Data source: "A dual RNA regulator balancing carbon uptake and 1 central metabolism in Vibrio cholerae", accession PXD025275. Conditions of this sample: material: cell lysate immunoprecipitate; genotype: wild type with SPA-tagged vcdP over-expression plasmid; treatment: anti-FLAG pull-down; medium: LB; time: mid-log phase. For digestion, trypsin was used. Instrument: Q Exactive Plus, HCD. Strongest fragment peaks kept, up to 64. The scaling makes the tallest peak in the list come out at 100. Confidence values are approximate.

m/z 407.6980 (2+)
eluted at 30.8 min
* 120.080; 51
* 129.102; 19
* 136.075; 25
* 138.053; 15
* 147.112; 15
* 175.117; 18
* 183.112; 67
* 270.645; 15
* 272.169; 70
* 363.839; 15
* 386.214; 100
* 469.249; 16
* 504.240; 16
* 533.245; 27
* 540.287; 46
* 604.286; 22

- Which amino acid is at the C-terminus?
  Arginine [R].

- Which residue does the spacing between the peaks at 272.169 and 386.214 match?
  gap=114.045; residue=asparagine (N); residue mass=114.043

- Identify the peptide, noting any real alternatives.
  (pyro)-QVAM(ox)NPR 0.99

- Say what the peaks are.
  175.117 y(1), 183.112 a(2), 272.169 y(2), 386.214 y(3), 469.249 y(4)-CH4SO, 533.245 y(4), 540.287 y(5)-CH4SO, 604.286 y(5)

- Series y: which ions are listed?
  y1, y2, y3, y4 and y5.